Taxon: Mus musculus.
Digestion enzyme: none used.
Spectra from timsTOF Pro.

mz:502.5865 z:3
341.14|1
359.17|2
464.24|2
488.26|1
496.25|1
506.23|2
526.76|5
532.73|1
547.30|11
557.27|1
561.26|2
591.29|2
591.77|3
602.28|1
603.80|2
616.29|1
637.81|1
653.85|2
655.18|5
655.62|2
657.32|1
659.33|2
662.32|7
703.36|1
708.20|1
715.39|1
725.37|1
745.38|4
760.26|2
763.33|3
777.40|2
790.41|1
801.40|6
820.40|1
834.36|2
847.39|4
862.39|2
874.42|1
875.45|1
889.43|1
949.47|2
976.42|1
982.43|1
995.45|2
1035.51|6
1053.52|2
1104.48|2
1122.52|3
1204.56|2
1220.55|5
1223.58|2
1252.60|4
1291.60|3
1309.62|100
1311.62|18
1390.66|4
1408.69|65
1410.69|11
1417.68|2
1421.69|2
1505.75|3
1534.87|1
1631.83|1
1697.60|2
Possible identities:
- PVGAESFRDAMRLG (high)
Modified residues: none
Calculated mass: 1504.7456 Da
Precursor error: -5.3 ppm
Matched intensity: 62%
From protein: Gamma-enolase (Eno2, P17183)
Neutral mass: 1504.738 Da
Peaks accounted for: 547.30 y_5; 662.32 y_6; 526.76 y_9(2+); 1252.60 y_11; 1309.62 y_12; 1408.69 y_13; 801.40 y_7-17; 1035.51 y_9-17; 1291.60 y_12-18; 1505.75 precursor; 506.23 int. SFRD